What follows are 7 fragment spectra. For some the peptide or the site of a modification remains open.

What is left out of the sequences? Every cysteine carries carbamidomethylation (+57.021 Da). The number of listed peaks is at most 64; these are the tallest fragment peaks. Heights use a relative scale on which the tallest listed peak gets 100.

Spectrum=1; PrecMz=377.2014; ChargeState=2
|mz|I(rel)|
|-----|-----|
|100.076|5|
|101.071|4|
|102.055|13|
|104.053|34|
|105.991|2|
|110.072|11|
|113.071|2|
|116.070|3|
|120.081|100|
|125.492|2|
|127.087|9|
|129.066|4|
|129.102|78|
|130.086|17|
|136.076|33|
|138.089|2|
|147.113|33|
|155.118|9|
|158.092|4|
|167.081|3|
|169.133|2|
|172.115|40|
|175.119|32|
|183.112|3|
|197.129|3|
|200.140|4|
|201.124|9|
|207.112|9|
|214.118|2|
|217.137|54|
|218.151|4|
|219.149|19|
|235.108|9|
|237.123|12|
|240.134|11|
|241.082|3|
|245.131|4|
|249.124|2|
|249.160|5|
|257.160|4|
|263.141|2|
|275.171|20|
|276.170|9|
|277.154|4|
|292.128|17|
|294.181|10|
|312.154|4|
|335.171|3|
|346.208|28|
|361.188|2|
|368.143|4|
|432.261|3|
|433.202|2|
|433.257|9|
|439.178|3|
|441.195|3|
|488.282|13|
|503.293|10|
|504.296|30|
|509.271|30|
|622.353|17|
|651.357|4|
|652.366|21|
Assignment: MLYAGAK (confidence 0.99)
Modifications: none
Theoretical neutral mass: 752.3891 Da
Precursor error: -1.1 ppm
Share of listed intensity explained: 46%
Matched peaks:
m/z 147.113: y1+ +K
m/z 218.151: y2+ +A
m/z 275.171: y3+ +G
m/z 346.208: y4+ +A
m/z 509.271: y5+ +Y
m/z 622.353: y6+ +L
m/z 245.131: b2+ +ML
m/z 129.102: y1-H2O+
m/z 130.086: y1-NH3+
m/z 200.140: y2-H2O+
m/z 201.124: y2-NH3+
m/z 257.160: y3-H2O+
m/z 217.137: a2+
m/z 292.128: internal YAG
m/z 104.053: immonium M
m/z 136.076: immonium Y

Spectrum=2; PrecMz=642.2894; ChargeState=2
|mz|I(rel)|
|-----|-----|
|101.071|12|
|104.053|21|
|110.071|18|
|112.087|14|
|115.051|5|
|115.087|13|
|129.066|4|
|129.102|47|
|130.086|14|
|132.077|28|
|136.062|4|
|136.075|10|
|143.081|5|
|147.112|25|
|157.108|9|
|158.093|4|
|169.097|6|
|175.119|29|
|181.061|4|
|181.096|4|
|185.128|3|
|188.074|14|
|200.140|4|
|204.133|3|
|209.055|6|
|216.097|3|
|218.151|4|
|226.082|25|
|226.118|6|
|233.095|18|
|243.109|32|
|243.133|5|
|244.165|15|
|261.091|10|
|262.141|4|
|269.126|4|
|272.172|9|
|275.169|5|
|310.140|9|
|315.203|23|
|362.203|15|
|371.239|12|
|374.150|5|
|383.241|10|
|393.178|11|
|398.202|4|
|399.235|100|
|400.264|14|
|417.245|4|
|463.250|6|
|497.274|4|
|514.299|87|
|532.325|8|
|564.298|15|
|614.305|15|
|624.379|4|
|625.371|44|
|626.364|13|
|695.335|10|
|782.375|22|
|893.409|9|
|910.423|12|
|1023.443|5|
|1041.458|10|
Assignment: NQMQSMTTSGAK (confidence 0.99)
Modifications: none
Theoretical neutral mass: 1282.5646 Da
Precursor error: -0.3 ppm
Share of listed intensity explained: 33%
Matched peaks:
m/z 147.112: y1+ +K
m/z 218.151: y2+ +A
m/z 275.169: y3+ +G
m/z 362.203: y4+ +S
m/z 463.250: y5+ +T
m/z 564.298: y6+ +T
m/z 695.335: y7+ +M
m/z 782.375: y8+ +S
m/z 910.423: y9+ +Q
m/z 1041.458: y10+ +M
m/z 243.109: b2+ +NQ
m/z 374.150: b3+ +M
m/z 129.102: y1-H2O+
m/z 130.086: y1-NH3+
m/z 200.140: y2-H2O+
m/z 893.409: y9-NH3+
m/z 1023.443: y10-H2O+
m/z 226.082: b2-NH3+
m/z 216.097: internal SGA
m/z 101.071: immonium Q
m/z 104.053: immonium M

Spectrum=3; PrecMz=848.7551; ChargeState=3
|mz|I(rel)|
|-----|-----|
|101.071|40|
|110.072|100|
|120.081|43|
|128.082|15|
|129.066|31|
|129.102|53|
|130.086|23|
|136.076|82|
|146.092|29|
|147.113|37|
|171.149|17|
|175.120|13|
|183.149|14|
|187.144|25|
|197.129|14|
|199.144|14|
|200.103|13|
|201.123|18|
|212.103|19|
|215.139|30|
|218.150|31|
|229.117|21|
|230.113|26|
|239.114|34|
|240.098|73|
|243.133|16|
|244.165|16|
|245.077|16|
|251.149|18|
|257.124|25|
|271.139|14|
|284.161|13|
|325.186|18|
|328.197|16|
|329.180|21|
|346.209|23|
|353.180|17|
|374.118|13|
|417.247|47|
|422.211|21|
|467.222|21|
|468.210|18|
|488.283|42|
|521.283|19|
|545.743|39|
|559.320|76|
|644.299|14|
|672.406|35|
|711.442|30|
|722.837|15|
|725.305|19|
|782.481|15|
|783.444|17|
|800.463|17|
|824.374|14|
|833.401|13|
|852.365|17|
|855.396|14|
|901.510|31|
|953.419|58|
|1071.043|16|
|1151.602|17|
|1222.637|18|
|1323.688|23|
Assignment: QQLDEEVEHLTASYTQLAAAQAK (confidence 0.99)
Modifications: none
Theoretical neutral mass: 2543.2504 Da
Precursor error: -2.7 ppm
Share of listed intensity explained: 75%
Matched peaks:
m/z 147.113: y1+ +K
m/z 218.150: y2+ +A
m/z 346.209: y3+ +Q
m/z 417.247: y4+ +A
m/z 488.283: y5+ +A
m/z 559.320: y6+ +A
m/z 672.406: y7+ +L
m/z 800.463: y8+ +Q
m/z 901.510: y9+ +T
m/z 1151.602: y11+ +SY
m/z 1222.637: y12+ +A
m/z 1323.688: y13+ +T
m/z 257.124: b2+ +QQ
m/z 129.102: y1-H2O+
m/z 130.086: y1-NH3+
m/z 201.123: y2-NH3+
m/z 328.197: y3-H2O+
m/z 329.180: y3-NH3+
m/z 239.114: b2-H2O+
m/z 240.098: b2-NH3+
m/z 353.180: b3-NH3+
m/z 467.222: b4-H2O+
m/z 468.210: b4-NH3+
m/z 725.305: b6-H2O+
m/z 824.374: b7-H2O+
m/z 953.419: b8-H2O+
m/z 545.743: b9-H2O++
m/z 101.071: a1+
m/z 187.144: internal LT-CO
m/z 197.129: internal LT-H2O
m/z 200.103: internal AQ
m/z 212.103: internal TQ-H2O
m/z 215.139: internal LT
m/z 229.117: internal LD
m/z 230.113: internal TQ
m/z 245.077: internal DE
m/z 251.149: internal HL
m/z 271.139: internal AAQ
m/z 374.118: internal DEE
m/z 110.072: immonium H
m/z 136.076: immonium Y

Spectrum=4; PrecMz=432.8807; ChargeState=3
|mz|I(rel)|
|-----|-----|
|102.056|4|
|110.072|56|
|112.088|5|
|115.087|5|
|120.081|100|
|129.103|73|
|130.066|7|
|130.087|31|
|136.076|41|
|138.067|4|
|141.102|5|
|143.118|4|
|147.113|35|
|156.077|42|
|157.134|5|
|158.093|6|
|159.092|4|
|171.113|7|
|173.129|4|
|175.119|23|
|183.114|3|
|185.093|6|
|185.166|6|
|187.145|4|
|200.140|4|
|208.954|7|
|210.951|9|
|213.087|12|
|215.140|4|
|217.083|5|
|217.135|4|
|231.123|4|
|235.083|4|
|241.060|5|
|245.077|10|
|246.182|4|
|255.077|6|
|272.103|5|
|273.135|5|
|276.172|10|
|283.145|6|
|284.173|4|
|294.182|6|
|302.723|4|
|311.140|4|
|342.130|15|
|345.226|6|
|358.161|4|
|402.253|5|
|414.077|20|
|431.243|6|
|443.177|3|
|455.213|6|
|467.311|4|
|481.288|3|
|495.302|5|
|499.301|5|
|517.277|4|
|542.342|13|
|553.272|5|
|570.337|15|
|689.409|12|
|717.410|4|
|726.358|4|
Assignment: TPDELFYFKH (confidence 0.90)
Modifications: none
Theoretical neutral mass: 1295.6186 Da
Precursor error: +1.3 ppm
Share of listed intensity explained: 39%
Matched peaks:
m/z 156.077: y1+ +H
m/z 284.173: y2+ +K
m/z 431.243: y3+ +F
m/z 443.177: b4+
m/z 138.067: y1-H2O+
m/z 171.113: a2+
m/z 342.130: internal PDE
m/z 358.161: internal DEL
m/z 455.213: internal PDEL
m/z 102.056: immonium E
m/z 110.072: immonium H
m/z 120.081: immonium F
m/z 136.076: immonium Y

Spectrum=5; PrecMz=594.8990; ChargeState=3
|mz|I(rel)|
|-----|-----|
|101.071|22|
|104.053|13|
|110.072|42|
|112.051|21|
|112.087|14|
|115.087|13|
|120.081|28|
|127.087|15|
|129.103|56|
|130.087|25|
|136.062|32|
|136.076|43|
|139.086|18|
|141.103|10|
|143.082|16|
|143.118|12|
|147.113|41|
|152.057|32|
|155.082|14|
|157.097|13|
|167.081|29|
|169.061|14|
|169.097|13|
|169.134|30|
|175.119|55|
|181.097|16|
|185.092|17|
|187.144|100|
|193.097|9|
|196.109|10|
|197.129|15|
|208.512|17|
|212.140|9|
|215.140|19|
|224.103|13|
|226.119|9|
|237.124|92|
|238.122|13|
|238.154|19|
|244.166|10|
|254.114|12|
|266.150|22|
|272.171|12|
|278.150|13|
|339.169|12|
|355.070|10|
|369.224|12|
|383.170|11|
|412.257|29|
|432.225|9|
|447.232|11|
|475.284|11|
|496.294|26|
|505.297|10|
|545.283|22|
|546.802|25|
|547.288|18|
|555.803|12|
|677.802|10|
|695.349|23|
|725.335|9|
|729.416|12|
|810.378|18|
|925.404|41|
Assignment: TLS[Phospho]PS[Phospho]SSHTSLCSMK (confidence 0.25); TLS[Phospho]PSS[Phospho]SHTSLCSMK (confidence 0.15); TLS[Phospho]PSSS[Phospho]HTSLCSMK (confidence 0.10); TLS[Phospho]PSSSHT[Phospho]SLCSMK (confidence 0.10); something else (confidence 0.40)
Matched peaks for the first candidate:
m/z 147.113: y1+ +K
m/z 278.150: y2+ +M
m/z 725.335: y6+
m/z 215.140: b2+ +TL
m/z 129.103: y1-H2O+
m/z 130.087: y1-NH3+
m/z 197.129: b2-H2O+
m/z 187.144: a2+
m/z 104.053: immonium M
m/z 110.072: immonium H

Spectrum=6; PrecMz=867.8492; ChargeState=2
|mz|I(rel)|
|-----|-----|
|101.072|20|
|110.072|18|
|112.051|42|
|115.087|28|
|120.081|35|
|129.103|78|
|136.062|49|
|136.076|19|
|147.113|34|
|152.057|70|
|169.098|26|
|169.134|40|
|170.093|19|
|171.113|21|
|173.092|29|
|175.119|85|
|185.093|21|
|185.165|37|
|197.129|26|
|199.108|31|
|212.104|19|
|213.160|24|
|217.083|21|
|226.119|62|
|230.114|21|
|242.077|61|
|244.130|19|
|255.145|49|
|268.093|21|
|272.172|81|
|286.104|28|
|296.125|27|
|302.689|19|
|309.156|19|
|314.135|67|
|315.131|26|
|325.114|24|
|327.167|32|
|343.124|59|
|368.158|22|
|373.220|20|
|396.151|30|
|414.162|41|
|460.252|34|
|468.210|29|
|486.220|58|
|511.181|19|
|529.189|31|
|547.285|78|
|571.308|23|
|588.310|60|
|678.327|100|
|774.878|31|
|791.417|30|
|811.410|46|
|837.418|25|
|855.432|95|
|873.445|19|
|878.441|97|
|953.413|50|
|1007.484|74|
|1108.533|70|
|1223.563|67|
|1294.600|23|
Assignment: GS[Phospho]DTADTESIMSSTPR (confidence 0.65); GSDT[Phospho]ADTESIMSSTPR (confidence 0.35)
Matched peaks for the first candidate:
m/z 175.119: y1+ +R
m/z 272.172: y2+ +P
m/z 373.220: y3+ +T
m/z 460.252: y4+ +S
m/z 547.285: y5+ +S
m/z 678.327: y6+ +M
m/z 791.417: y7+ +I
m/z 878.441: y8+ +S
m/z 1007.484: y9+ +E
m/z 1108.533: y10+ +T
m/z 1223.563: y11+ +D
m/z 1294.600: y12+ +A
m/z 255.145: y2-NH3+
m/z 242.077: b3-H3PO4+
m/z 343.124: b4-H3PO4+
m/z 414.162: b5-H3PO4+
m/z 529.189: b6-H3PO4+

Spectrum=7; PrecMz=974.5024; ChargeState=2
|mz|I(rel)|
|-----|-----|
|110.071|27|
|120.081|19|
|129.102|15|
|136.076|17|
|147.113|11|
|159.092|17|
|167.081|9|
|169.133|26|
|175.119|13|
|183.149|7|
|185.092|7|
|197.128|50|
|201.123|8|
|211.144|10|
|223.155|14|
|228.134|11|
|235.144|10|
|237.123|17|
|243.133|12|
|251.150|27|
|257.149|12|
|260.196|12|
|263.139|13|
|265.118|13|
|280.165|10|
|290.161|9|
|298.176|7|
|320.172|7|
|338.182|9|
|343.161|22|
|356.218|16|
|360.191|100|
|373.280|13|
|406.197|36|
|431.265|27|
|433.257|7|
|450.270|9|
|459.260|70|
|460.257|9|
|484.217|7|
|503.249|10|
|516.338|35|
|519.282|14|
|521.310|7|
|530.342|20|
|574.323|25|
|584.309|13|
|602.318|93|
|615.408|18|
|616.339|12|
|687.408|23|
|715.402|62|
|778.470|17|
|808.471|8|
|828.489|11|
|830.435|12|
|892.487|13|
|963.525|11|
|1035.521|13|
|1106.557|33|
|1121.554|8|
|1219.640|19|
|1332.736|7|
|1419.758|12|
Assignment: INDWSLIANEFDKLNR (confidence 0.99)
Modifications: none
Theoretical neutral mass: 1946.9850 Da
Precursor error: +2.7 ppm
Share of listed intensity explained: 15%
Matched peaks:
m/z 175.119: y1+ +R
m/z 530.342: y4+ +KLN
m/z 1035.521: y8+
m/z 1106.557: y9+ +A
m/z 1219.640: y10+ +I
m/z 1332.736: y11+ +L
m/z 1419.758: y12+ +S
m/z 228.134: b2+ +IN
m/z 343.161: b3+ +D
m/z 120.081: immonium F
m/z 159.092: immonium W

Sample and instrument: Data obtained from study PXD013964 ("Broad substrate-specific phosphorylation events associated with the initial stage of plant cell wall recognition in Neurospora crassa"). organism=Neurospora crassa. Cleavage enzyme: trypsin. Mass spectrometer used: Q Exactive.